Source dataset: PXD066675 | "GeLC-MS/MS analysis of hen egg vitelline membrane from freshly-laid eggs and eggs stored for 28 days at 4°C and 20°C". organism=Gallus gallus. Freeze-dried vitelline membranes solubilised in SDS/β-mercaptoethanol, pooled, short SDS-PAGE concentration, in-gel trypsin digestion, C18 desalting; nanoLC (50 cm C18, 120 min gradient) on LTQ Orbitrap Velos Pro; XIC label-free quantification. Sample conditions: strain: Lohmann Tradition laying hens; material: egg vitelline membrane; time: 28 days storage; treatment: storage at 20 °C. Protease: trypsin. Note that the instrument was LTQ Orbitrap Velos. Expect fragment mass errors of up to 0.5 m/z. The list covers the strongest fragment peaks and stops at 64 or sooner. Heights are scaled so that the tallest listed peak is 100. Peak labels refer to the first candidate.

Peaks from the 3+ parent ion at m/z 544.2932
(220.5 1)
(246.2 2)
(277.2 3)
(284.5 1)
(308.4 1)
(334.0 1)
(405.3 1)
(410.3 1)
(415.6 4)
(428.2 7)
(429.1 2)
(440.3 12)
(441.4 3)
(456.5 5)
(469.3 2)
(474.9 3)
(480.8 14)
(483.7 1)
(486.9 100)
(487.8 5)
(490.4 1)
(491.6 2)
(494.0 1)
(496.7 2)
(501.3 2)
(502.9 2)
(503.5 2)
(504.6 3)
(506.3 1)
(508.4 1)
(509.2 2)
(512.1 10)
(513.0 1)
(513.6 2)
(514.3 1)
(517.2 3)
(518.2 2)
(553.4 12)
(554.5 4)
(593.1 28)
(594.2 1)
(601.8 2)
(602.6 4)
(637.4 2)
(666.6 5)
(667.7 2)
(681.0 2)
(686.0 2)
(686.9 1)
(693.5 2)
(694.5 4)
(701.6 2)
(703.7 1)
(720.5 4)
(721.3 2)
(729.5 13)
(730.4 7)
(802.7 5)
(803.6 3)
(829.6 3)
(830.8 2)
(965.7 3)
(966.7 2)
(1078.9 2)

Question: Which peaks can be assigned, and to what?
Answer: 440.3 is y3; 553.4 is y4; 666.6 is y5; 829.6 is y6; 415.6 is y6++; 694.5 is y11++; 965.7 is b9; 441.4 is y3 isotope; 554.5 is y4 isotope; 667.7 is y5 isotope; 830.8 is y6 isotope; 966.7 is b9 isotope

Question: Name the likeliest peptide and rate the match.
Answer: GSVTRDSVYILH(cam)AR (probable, 90%)

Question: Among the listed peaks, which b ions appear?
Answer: b9.

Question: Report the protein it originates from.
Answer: Zona pellucida glycoprotein 1 (ZP1, A0A8V0Z7G6), residues 773 to 786.

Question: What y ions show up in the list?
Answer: y3, y4, y5, y6 and y11.

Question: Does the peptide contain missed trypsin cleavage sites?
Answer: Missed after R5; count 1.